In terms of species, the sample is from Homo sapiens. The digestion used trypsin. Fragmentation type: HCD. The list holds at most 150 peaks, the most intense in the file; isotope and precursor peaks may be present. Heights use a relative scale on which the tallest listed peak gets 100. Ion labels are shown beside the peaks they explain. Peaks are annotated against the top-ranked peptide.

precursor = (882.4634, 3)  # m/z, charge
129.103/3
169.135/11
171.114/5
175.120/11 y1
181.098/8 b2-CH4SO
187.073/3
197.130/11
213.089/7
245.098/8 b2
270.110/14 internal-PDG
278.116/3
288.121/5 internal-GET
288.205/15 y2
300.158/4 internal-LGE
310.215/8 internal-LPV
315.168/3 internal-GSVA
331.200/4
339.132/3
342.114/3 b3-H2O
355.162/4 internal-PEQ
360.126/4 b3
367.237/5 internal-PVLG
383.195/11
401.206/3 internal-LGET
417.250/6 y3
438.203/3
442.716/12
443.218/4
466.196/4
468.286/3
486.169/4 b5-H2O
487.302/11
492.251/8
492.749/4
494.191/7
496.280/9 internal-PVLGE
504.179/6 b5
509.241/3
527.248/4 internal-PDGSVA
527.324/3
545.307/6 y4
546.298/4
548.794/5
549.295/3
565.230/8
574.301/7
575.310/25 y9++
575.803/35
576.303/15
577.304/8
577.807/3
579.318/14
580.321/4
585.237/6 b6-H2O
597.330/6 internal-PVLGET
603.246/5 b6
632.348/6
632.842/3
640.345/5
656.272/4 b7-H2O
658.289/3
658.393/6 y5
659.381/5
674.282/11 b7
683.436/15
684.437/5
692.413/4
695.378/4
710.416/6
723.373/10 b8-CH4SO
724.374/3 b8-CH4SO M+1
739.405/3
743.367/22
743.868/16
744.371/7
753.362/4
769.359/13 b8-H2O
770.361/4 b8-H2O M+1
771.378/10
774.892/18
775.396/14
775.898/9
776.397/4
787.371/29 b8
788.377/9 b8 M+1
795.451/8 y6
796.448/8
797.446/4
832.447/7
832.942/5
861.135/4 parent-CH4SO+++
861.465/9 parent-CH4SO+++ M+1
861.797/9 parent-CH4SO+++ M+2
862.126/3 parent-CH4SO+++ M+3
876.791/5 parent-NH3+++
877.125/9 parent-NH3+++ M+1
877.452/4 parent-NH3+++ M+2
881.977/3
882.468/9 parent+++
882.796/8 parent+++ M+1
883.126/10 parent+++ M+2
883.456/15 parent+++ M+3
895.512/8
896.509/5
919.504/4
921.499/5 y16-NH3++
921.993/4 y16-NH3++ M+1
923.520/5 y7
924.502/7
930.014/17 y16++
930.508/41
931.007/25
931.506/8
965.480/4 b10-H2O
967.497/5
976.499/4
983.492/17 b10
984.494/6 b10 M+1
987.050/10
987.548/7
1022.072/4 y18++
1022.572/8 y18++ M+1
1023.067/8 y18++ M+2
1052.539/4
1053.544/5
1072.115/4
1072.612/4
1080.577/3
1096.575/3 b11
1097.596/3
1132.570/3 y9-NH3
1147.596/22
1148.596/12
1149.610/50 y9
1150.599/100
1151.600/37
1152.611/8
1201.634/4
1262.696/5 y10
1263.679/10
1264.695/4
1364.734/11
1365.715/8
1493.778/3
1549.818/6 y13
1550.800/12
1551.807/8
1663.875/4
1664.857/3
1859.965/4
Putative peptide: M[+15.9949]PDGSVALPVLGETLPEQHLQELR
Posterior probability: 99%
Modifications: oxidation on M1
Monoisotopic mass: 2644.3531 Da
Error: +5.8 ppm
Explained intensity: 38%
Protein match: tRNA wybutosine-synthesizing protein 2 homolog (TRMT12, Q53H54)
Precursor neutral mass: 2644.368 Da
Order taken from the database: M1-P2, G4-S5, P9-V10, G12-T14, P16-E17